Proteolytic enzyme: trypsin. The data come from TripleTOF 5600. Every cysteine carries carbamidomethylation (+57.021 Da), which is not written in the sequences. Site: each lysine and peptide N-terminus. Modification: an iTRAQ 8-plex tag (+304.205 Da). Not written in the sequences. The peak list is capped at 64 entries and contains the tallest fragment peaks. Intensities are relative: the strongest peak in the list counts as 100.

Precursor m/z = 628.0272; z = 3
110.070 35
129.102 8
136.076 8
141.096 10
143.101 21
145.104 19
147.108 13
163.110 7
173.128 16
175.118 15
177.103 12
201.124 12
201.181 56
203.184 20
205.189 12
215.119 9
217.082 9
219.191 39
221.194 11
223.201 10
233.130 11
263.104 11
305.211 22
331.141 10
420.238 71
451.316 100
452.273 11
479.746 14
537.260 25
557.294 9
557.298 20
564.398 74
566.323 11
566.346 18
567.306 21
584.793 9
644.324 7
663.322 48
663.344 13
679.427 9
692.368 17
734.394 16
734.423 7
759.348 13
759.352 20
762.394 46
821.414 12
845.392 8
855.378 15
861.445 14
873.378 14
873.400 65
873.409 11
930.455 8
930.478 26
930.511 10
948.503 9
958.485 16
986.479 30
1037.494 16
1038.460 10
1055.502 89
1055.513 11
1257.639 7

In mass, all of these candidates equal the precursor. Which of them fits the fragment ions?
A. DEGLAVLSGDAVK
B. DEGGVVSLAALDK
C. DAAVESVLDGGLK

B

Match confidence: almost certain
What each peak is:
| m/z | ion |
|---|---|
| 451.316 | y1 |
| 566.346 | y2 |
| 679.427 | y3 |
| 420.238 | b1 |
| 663.322 | b4 |
| 762.394 | b5 |
| 861.445 | b6 |
| 948.503 | b7 |
| 930.478 | b7-H2O |
| 734.394 | a5 |
| 305.211 | intact tag |
Probable co-eluting peptide: DHSDNLSLAGDGFDTVIK (4+), giving b2 557.298, y2 564.398, b3 644.324, b4 759.352, b5 873.400, b6 986.479, b9 1257.639